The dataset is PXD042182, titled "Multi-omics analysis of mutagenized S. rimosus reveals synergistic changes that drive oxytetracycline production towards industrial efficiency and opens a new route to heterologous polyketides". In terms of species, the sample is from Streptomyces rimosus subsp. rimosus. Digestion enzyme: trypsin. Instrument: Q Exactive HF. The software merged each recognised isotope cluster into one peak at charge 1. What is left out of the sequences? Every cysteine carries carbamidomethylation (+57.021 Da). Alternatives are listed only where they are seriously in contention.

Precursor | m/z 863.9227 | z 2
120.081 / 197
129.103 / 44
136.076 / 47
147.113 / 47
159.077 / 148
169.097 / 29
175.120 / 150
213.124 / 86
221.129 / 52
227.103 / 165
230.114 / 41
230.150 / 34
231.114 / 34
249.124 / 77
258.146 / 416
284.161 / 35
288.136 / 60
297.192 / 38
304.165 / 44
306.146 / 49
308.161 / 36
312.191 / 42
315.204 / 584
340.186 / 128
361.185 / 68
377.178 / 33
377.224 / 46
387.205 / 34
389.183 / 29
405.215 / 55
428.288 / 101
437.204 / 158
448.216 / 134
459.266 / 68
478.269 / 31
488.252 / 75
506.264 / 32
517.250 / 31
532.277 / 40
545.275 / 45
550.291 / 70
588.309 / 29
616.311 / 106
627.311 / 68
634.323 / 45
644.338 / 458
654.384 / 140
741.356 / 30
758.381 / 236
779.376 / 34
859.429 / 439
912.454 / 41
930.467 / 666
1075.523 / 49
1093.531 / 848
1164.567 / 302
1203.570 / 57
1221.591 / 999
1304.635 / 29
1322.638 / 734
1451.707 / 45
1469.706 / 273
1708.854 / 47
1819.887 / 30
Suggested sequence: TGVFTGAYATNPVSGER (99%)
Theoretical neutral mass: 1725.8322 Da
Precursor error: -0.8 ppm
Explained intensity: 78%
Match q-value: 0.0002
Protein match: Leucine--tRNA ligase (leuS, A0ABY3Z6D1)
Residues whose order the peaks leave open: T1-G2, P12-V13
Fragment annotation: imm F = 120.081 | imm Y = 136.076 | b2 = 159.077 | y1 = 175.120 | internal FT-CO = 221.129 | internal TGA = 230.114 | a3 = 230.150 | internal FT-H2O = 231.114 | internal FT = 249.124 | b3 = 258.146 | internal PVS = 284.161 | internal FTG-H2O = 288.136 | y2 = 304.165 | internal FTG = 306.146 | y3 = 361.185 | b4-H2O = 387.205 | b4 = 405.215 | y4 = 448.216 | a5 = 478.269 | b5-H2O = 488.252 | b5 = 506.264 | b6-H2O = 545.275 | b7-H2O = 616.311 | y6-NH3 = 627.311 | b7 = 634.323 | y6 = 644.338 | y7-NH3 = 741.356 | y7 = 758.381 | b8-H2O = 779.376 | y8 = 859.429 | y9-H2O = 912.454 | y9 = 930.467 | y10-H2O = 1075.523 | y10 = 1093.531 | y11 = 1164.567 | y12-H2O = 1203.570 | y12 = 1221.591 | y13-H2O = 1304.635 | y13 = 1322.638 | y14-H2O = 1451.707 | y14 = 1469.706